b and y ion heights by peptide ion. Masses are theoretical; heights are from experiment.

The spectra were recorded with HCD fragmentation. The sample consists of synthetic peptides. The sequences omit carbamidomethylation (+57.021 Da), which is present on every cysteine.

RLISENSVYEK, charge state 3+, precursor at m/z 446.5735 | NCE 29
```
	439.219; I=100 <y(3)>
	383.277; I=65 <b(3)>
	147.113; I=56 <y(1)>
	599.351; I=54 <b(5)>
	470.309; I=42 <b(4)>
	270.192; I=31 <b(2)>
	625.319; I=29 <y(5)>
	538.287; I=26 <y(4)>
	713.394; I=25 <b(6)>
	276.155; I=22 <y(2)>
	739.362; I=20 <y(6)>
	800.426; I=14 <b(7)>
	591.306; I=4 <y(10)^2>
```

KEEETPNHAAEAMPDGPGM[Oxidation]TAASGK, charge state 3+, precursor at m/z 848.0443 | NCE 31
```
	654.297; I=100 <b(12)^2>
	1104.499; I=79 <y(12)>
	618.778; I=63 <b(11)^2>
	552.753; I=46 <y(12)^2>
	719.817; I=39 <b(13)^2>
	518.738; I=33 <b(9)^2>
	892.419; I=30 <y(10)>
	483.220; I=27 <b(8)^2>
	554.257; I=24 <b(10)^2>
	1438.627; I=20 <b(13)>
	1307.586; I=13 <b(12)>
	835.398; I=11 <y(9)>
	291.166; I=10 <y(3)>
	1235.539; I=9 <y(13)>
	362.203; I=8 <y(4)>
	1236.549; I=8 <b(11)>
	1007.446; I=7 <y(11)>
	617.278; I=7 <b(5)>
	534.288; I=6 <y(6)>
	618.273; I=6 <y(13)^2>
	1306.577; I=6 <y(14)>
	965.432; I=6 <b(8)>
	204.134; I=6 <y(2)>
	825.857; I=5 <b(15)^2>
	433.241; I=5 <y(5)>
	1506.656; I=4 <y(16)>
	1036.469; I=4 <b(9)>
	387.187; I=4 <b(3)>
	1107.506; I=4 <b(10)>
	418.203; I=3 <y(9)^2>
	446.713; I=3 <y(10)^2>
	258.145; I=3 <b(2)>
	963.428; I=3 <y(20)^2>
	931.405; I=3 <b(18)^2>
	1142.994; I=3 <y(23)^2>
	738.345; I=3 <y(8)>
	1207.515; I=3 <y(24)^2>
	854.368; I=2 <b(16)^2>
	1435.619; I=2 <y(15)>
	147.113; I=2 <y(1)>
	768.343; I=2 <b(14)^2>
```

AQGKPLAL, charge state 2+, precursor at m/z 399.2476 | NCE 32
```
	413.276; I=100 <y(4)>
	132.102; I=52 <y(1)>
	598.392; I=48 <y(6)>
	200.103; I=38 <b(2)>
	203.139; I=26 <y(2)>
	595.356; I=13 <b(6)>
	666.393; I=8 <b(7)>
	316.223; I=5 <y(3)>
	257.124; I=4 <b(3)>
	541.371; I=4 <y(5)>
	298.182; I=3 <b(6)^2>
	385.219; I=3 <b(4)>
	482.272; I=3 <b(5)>
	363.729; I=1 <y(7)^2>
	726.451; I=1 <y(7)>
```

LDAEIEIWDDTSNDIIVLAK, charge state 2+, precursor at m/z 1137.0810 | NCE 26
```
	1489.753; I=100 <y(13)>
	671.325; I=85 <b(6)>
	1303.674; I=59 <y(12)>
	784.409; I=57 <b(7)>
	429.198; I=49 <b(4)>
	331.234; I=32 <y(3)>
	430.302; I=31 <y(4)>
	542.282; I=30 <b(5)>
	970.488; I=27 <b(8)>
	1602.837; I=26 <y(14)>
	1188.647; I=23 <y(11)>
	218.150; I=21 <y(2)>
	1073.620; I=17 <y(10)>
	543.386; I=16 <y(5)>
	1731.880; I=15 <y(15)>
	972.572; I=13 <y(9)>
	885.540; I=8 <y(8)>
	1085.515; I=7 <b(9)>
	922.986; I=6 <y(16)^2>
	147.113; I=5 <y(1)>
	656.471; I=5 <y(6)>
	1200.542; I=5 <b(10)>
	300.155; I=3 <b(3)>
	229.118; I=2 <b(2)>
	537.314; I=2 <y(10)^2>
```

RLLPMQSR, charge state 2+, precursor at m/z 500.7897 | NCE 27
```
	844.471; I=100 <y(7)>
	175.119; I=77 <y(1)>
	383.277; I=72 <b(3)>
	618.303; I=70 <y(5)>
	731.387; I=49 <y(6)>
	611.370; I=46 <b(5)>
	739.428; I=42 <b(6)>
	826.460; I=40 <b(7)>
	262.151; I=12 <y(2)>
```

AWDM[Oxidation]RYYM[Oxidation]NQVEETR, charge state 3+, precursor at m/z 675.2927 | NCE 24
```
	883.877; I=100 <y(13)^2>
	633.320; I=57 <y(5)>
	534.252; I=46 <y(4)>
	696.279; I=38 <b(10)^2>
	258.124; I=31 <b(2)>
	826.364; I=18 <y(12)^2>
	632.250; I=10 <b(9)^2>
	276.167; I=10 <y(2)>
	839.350; I=9 <b(6)>
	405.209; I=9 <y(3)>
	575.228; I=9 <b(8)^2>
	761.379; I=9 <y(6)>
	745.813; I=8 <b(11)^2>
	1002.414; I=7 <b(7)>
	1149.449; I=7 <b(8)>
	511.732; I=5 <y(8)^2>
	1022.457; I=3 <y(8)>
	752.846; I=3 <y(11)^2>
	373.151; I=3 <b(3)>
	501.711; I=3 <b(7)^2>
	976.917; I=2 <y(14)^2>
	438.215; I=2 <y(7)^2>
	593.264; I=2 <y(9)^2>
	175.119; I=1 <y(1)>
```

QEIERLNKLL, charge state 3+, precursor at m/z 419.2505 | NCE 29
```
	443.279; I=100 <y(7)^2>
	499.821; I=67 <y(8)^2>
	562.825; I=43 <b(9)^2>
	132.102; I=40 <y(1)>
	378.758; I=29 <y(6)^2>
	245.186; I=26 <y(2)>
	564.343; I=12 <y(9)^2>
	373.281; I=6 <y(3)>
	885.552; I=6 <y(7)>
	442.235; I=6 <b(7)^2>
	258.108; I=5 <b(2)>
	487.324; I=4 <y(4)>
	506.283; I=4 <b(8)^2>
	600.408; I=2 <y(5)>
	769.420; I=1 <b(6)>
```

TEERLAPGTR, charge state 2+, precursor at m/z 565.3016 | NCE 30
```
	450.257; I=100 <y(8)^2>
	385.735; I=21 <y(7)^2>
	700.362; I=17 <b(6)>
	430.241; I=17 <y(4)>
	175.119; I=16 <y(1)>
	614.362; I=12 <y(6)>
	955.484; I=9 <b(9)>
	501.278; I=8 <y(5)>
	231.098; I=6 <b(2)>
	516.241; I=5 <b(4)>
	854.437; I=3 <b(8)>
	629.325; I=3 <b(5)>
	360.140; I=2 <b(3)>
	514.778; I=1 <y(9)^2>
	478.246; I=1 <b(9)^2>
	350.685; I=1 <b(6)^2>
```

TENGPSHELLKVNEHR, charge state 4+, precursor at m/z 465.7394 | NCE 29
```
	505.939; I=100 <y(13)^3>
	555.263; I=100 <y(4)>
	654.332; I=80 <y(5)>
	231.098; I=72 <b(2)>
	543.953; I=53 <y(14)^3>
	486.932; I=47 <y(12)^3>
	175.119; I=44 <y(1)>
	312.178; I=44 <y(2)>
	681.368; I=40 <y(11)^2>
	637.852; I=39 <y(10)^2>
	729.894; I=37 <y(12)^2>
	782.427; I=31 <y(6)>
	391.717; I=31 <y(6)^2>
	758.405; I=29 <y(13)^2>
	569.322; I=28 <y(9)^2>
	425.570; I=25 <y(10)^3>
	327.670; I=24 <y(5)^2>
	441.220; I=23 <y(3)>
	504.801; I=16 <y(8)^2>
	448.259; I=15 <y(7)^2>
	586.968; I=13 <y(15)^3>
	895.511; I=12 <y(7)>
	454.581; I=4 <y(11)^3>
```

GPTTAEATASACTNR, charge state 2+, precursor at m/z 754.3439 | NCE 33
```
	951.431; I=100 <y(9)>
	1080.474; I=93 <y(10)>
	880.394; I=90 <y(8)>
	1151.511; I=55 <y(11)>
	779.346; I=53 <y(7)>
	708.309; I=48 <y(6)>
	1252.559; I=28 <y(12)>
	256.129; I=23 <b(3)>
	155.081; I=21 <b(2)>
	621.277; I=19 <y(5)>
	1353.606; I=14 <y(13)>
	550.240; I=13 <y(4)>
	428.214; I=7 <b(5)>
	557.257; I=6 <b(6)>
	175.119; I=6 <y(1)>
	357.177; I=6 <b(4)>
	390.210; I=6 <y(3)>
	628.294; I=5 <b(7)>
	476.219; I=4 <y(9)^2>
	289.162; I=3 <y(2)>
	729.341; I=3 <b(8)>
	800.378; I=1 <b(9)>
	725.833; I=1 <y(14)^2>
```

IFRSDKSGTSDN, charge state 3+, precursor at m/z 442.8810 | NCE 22
```
	597.791; I=100 <b(11)^2>
	133.061; I=20 <y(1)>
	540.278; I=7 <b(10)^2>
	607.276; I=6 <y(11)^2>
	496.762; I=5 <b(9)^2>
	248.088; I=2 <y(2)>
	374.211; I=2 <b(6)^2>
	619.320; I=2 <b(5)>
	446.238; I=1 <b(8)^2>
	747.415; I=1 <b(6)>
	417.727; I=1 <b(7)^2>
	310.164; I=1 <b(5)^2>
	533.742; I=1 <y(10)^2>
	417.261; I=1 <b(3)>
	834.447; I=1 <b(7)>
	335.120; I=1 <y(3)>
	261.160; I=1 <b(2)>
	891.468; I=1 <b(8)>
```